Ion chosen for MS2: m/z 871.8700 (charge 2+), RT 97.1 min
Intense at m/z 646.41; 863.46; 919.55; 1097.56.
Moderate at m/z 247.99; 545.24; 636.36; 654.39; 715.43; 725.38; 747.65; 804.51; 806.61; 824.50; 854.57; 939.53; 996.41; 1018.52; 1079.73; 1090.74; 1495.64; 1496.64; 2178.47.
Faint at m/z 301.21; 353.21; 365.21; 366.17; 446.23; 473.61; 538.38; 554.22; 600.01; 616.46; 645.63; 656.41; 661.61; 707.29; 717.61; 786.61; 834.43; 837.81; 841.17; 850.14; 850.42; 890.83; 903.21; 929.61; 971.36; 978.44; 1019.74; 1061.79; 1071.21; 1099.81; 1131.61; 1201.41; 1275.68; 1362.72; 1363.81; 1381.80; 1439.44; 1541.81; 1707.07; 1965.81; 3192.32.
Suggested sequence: SGC[+57.0215]YSVAVDGTPWDTK
Conf.: 0.99
Mods: carbamidomethylation on C3
Elemental formula: C75H111N19O27S
Error: -20.8 ppm
Bonds covered: 8 of 15
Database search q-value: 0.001
Protein match: Tmc redox complex, Uncharacterized protein (tmcD, A0A975GJ51)
Protein positions: 132-147
Species: Desulfonema limicola
Order not fixed by the main ion series: S1-Y4, S5-V6, P12-D14, T15-K16
Peak identities: 646.41 (y5) | 747.65 (y6) | 804.51 (y7) | 919.55 (y8) | 1018.52 (y9) | 545.24 (y10++) | 1275.68 (y12) | 654.39 (b6) | 725.38 (b7) | 824.50 (b8) | 939.53 (b9) | 996.41 (b10) | 1097.56 (b11) | 1495.64 (b14) | 786.61 (y7-H2O) | 636.36 (b6-H2O) | 707.29 (b7-H2O) | 806.61 (b8-H2O) | 978.44 (b10-H2O) | 1079.73 (b11-H2O) | 1362.72 (b13-H2O) | 1496.64 (b14 isotope)

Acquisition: Origin (species): Desulfonema limicola str. Jadebusen. Digestion: trypsin. The mass spectrometer used for acquisition was Bruker Daltonics amaZon series. Fragments were measured at unit resolution, so match them within 0.5 m/z.